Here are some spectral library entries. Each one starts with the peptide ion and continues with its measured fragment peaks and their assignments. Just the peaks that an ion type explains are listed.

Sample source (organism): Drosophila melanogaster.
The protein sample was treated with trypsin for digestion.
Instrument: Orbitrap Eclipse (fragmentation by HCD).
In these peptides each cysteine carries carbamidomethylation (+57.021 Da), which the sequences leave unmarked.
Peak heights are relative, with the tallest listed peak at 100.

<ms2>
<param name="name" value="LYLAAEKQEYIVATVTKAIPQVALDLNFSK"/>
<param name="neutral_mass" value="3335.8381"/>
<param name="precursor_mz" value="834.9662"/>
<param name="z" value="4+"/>
<ions>
  <ion mz="185.128" h="6" assignment="internal-LA"/>
  <ion mz="198.123" h="7" assignment="internal-PQ-CO"/>
  <ion mz="201.123" h="8" assignment="internal-TV"/>
  <ion mz="226.118" h="29" assignment="internal-PQ"/>
  <ion mz="228.134" h="6" assignment="internal-QV"/>
  <ion mz="230.150" h="15" assignment="internal-TK"/>
  <ion mz="234.145" h="7" assignment="y2"/>
  <ion mz="249.159" h="35" assignment="a2"/>
  <ion mz="277.155" h="35" assignment="b2"/>
  <ion mz="325.187" h="14" assignment="internal-PQV"/>
  <ion mz="373.208" h="6" assignment="internal-ATVT"/>
  <ion mz="381.213" h="11" assignment="y3"/>
  <ion mz="390.239" h="13" assignment="b3"/>
  <ion mz="396.224" h="8" assignment="internal-PQVA"/>
  <ion mz="414.271" h="8" assignment="internal-TKAI"/>
  <ion mz="461.275" h="8" assignment="b4"/>
  <ion mz="495.256" h="13" assignment="y4"/>
  <ion mz="523.779" h="10" assignment="b9²⁺"/>
  <ion mz="591.314" h="9" assignment="y5-NH3"/>
  <ion mz="605.311" h="20" assignment="b10²⁺"/>
  <ion mz="608.339" h="26" assignment="y5"/>
  <ion mz="616.337" h="22" assignment="y11²⁺"/>
  <ion mz="624.335" h="10" assignment="internal-PQVALD"/>
  <ion mz="661.355" h="11" assignment="b6"/>
  <ion mz="661.852" h="16" assignment="b11²⁺"/>
  <ion mz="662.353" h="20" assignment="b11²⁺ M+1"/>
  <ion mz="711.386" h="7" assignment="b12²⁺"/>
  <ion mz="723.366" h="40" assignment="y6"/>
  <ion mz="788.427" h="7" assignment="b14-H2O²⁺"/>
  <ion mz="822.967" h="9" assignment="y15²⁺"/>
  <ion mz="907.487" h="69" assignment="y8"/>
  <ion mz="917.505" h="7" assignment="b8"/>
  <ion mz="923.026" h="13" assignment="y17²⁺"/>
  <ion mz="958.544" h="17" assignment="y18²⁺"/>
  <ion mz="988.046" h="8" assignment="b18-H2O²⁺"/>
  <ion mz="997.052" h="23" assignment="b18²⁺"/>
  <ion mz="1006.554" h="35" assignment="y9"/>
  <ion mz="1008.077" h="11" assignment="y19²⁺"/>
  <ion mz="1008.575" h="18" assignment="y19²⁺ M+1"/>
  <ion mz="1046.550" h="37" assignment="b9"/>
  <ion mz="1053.593" h="23" assignment="b19²⁺"/>
  <ion mz="1134.611" h="7" assignment="y10"/>
  <ion mz="1166.149" h="11" assignment="b21²⁺"/>
  <ion mz="1209.613" h="54" assignment="b10"/>
  <ion mz="1214.643" h="11" assignment="y11-NH3"/>
  <ion mz="1231.666" h="100" assignment="y11"/>
  <ion mz="1322.696" h="27" assignment="b11"/>
  <ion mz="1344.745" h="12" assignment="y12"/>
  <ion mz="1415.787" h="13" assignment="y13"/>
  <ion mz="1421.768" h="10" assignment="b12"/>
  <ion mz="1492.803" h="6" assignment="b13"/>
</ions>
</ms2>
Posterior probability: 99%

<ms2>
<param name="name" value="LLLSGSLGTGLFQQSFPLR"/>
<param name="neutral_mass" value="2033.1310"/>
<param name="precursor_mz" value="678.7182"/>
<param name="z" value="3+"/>
<ions>
  <ion mz="175.119" h="65" assignment="y1"/>
  <ion mz="199.180" h="63" assignment="a2"/>
  <ion mz="227.175" h="58" assignment="b2"/>
  <ion mz="368.230" h="24" assignment="y3-NH3"/>
  <ion mz="385.256" h="72" assignment="y3"/>
  <ion mz="532.324" h="43" assignment="y4"/>
  <ion mz="619.356" h="100" assignment="y5"/>
  <ion mz="747.414" h="94" assignment="y6"/>
  <ion mz="858.446" h="32" assignment="y7-NH3"/>
  <ion mz="875.466" h="87" assignment="y7"/>
  <ion mz="881.507" h="26" assignment="b10-H2O"/>
  <ion mz="1005.512" h="16" assignment="y8-NH3"/>
  <ion mz="1022.541" h="68" assignment="y8"/>
  <ion mz="1192.645" h="18" assignment="y10"/>
  <ion mz="1350.714" h="20" assignment="y12"/>
</ions>
</ms2>
Posterior probability: 99%

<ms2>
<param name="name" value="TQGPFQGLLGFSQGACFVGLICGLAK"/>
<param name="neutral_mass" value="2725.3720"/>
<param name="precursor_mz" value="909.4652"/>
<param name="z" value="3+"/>
<ions>
  <ion mz="186.087" h="3" assignment="internal-QG"/>
  <ion mz="205.097" h="3" assignment="internal-GF"/>
  <ion mz="216.098" h="5" assignment="internal-SQ"/>
  <ion mz="218.150" h="13" assignment="y2"/>
  <ion mz="230.113" h="9" assignment="b2"/>
  <ion mz="273.120" h="6" assignment="internal-SQG"/>
  <ion mz="280.112" h="8" assignment="internal-CF-CO"/>
  <ion mz="287.136" h="4" assignment="b3"/>
  <ion mz="289.097" h="5" assignment="internal-GAC"/>
  <ion mz="308.106" h="6" assignment="internal-CF"/>
  <ion mz="331.143" h="9" assignment="internal-ICG"/>
  <ion mz="344.156" h="5" assignment="internal-SQGA"/>
  <ion mz="373.187" h="5" assignment="internal-PFQ"/>
  <ion mz="388.255" h="14" assignment="y4"/>
  <ion mz="402.179" h="5" assignment="internal-CGLA"/>
  <ion mz="407.174" h="3" assignment="internal-CFV"/>
  <ion mz="430.208" h="8" assignment="internal-QGPF"/>
  <ion mz="531.257" h="5" assignment="b5"/>
  <ion mz="543.294" h="3" assignment="internal-PFQGL"/>
  <ion mz="548.286" h="35" assignment="y5"/>
  <ion mz="641.303" h="4" assignment="b6-H2O"/>
  <ion mz="659.314" h="7" assignment="b6"/>
  <ion mz="661.370" h="27" assignment="y6"/>
  <ion mz="716.335" h="5" assignment="b7"/>
  <ion mz="774.454" h="15" assignment="y7"/>
  <ion mz="801.423" h="4" assignment="a8"/>
  <ion mz="811.408" h="7" assignment="b8-H2O"/>
  <ion mz="812.400" h="5" assignment="b8-NH3"/>
  <ion mz="829.419" h="17" assignment="b8"/>
  <ion mz="831.475" h="100" assignment="y8"/>
  <ion mz="924.493" h="8" assignment="b9-H2O"/>
  <ion mz="930.543" h="42" assignment="y9"/>
  <ion mz="942.503" h="23" assignment="b9"/>
  <ion mz="981.513" h="6" assignment="b10-H2O"/>
  <ion mz="999.524" h="11" assignment="b10"/>
  <ion mz="1077.611" h="29" assignment="y10"/>
  <ion mz="1128.584" h="7" assignment="b11-H2O"/>
  <ion mz="1146.594" h="15" assignment="b11"/>
  <ion mz="1215.614" h="3" assignment="b12-H2O"/>
  <ion mz="1233.625" h="6" assignment="b12"/>
  <ion mz="1237.642" h="32" assignment="y11"/>
  <ion mz="1308.679" h="8" assignment="y12"/>
  <ion mz="1361.686" h="3" assignment="b13"/>
  <ion mz="1365.700" h="23" assignment="y13"/>
  <ion mz="1472.727" h="3" assignment="b15-NH3"/>
  <ion mz="1476.740" h="3" assignment="y14-NH3"/>
  <ion mz="1489.744" h="5" assignment="b15"/>
  <ion mz="1493.760" h="3" assignment="y14"/>
  <ion mz="1580.794" h="5" assignment="y15"/>
</ions>
</ms2>
Posterior probability: 99%

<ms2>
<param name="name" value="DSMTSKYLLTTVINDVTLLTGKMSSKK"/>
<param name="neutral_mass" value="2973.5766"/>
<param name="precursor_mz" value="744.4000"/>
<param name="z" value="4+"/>
<ions>
  <ion mz="159.077" h="13" assignment="internal-TG"/>
  <ion mz="173.128" h="22" assignment="internal-TV-CO"/>
  <ion mz="175.071" h="12" assignment="a2"/>
  <ion mz="185.164" h="30" assignment="internal-VI-CO"/>
  <ion mz="201.123" h="22" assignment="internal-TV"/>
  <ion mz="213.160" h="21" assignment="internal-VI"/>
  <ion mz="215.139" h="14" assignment="internal-LT"/>
  <ion mz="227.175" h="14" assignment="internal-LL"/>
  <ion mz="463.717" h="13" assignment="b8²⁺"/>
  <ion mz="612.302" h="25" assignment="b11-H2O²⁺"/>
  <ion mz="646.886" h="12" assignment="y12²⁺"/>
  <ion mz="704.398" h="14" assignment="y13²⁺"/>
  <ion mz="761.417" h="62" assignment="y14²⁺"/>
  <ion mz="765.430" h="23" assignment="y7"/>
  <ion mz="809.450" h="13" assignment="y15-NH3²⁺"/>
  <ion mz="813.343" h="17" assignment="b7"/>
  <ion mz="817.959" h="100" assignment="y15²⁺"/>
  <ion mz="866.475" h="38" assignment="y8"/>
  <ion mz="867.489" h="46" assignment="y16²⁺"/>
  <ion mz="918.013" h="34" assignment="y17²⁺"/>
  <ion mz="926.427" h="56" assignment="b8"/>
  <ion mz="968.540" h="41" assignment="y18²⁺"/>
  <ion mz="979.556" h="55" assignment="y9"/>
  <ion mz="1039.512" h="30" assignment="b9"/>
  <ion mz="1092.642" h="21" assignment="y10"/>
  <ion mz="1193.684" h="45" assignment="y11"/>
  <ion mz="1521.826" h="17" assignment="y14"/>
</ions>
</ms2>
Posterior probability: 99%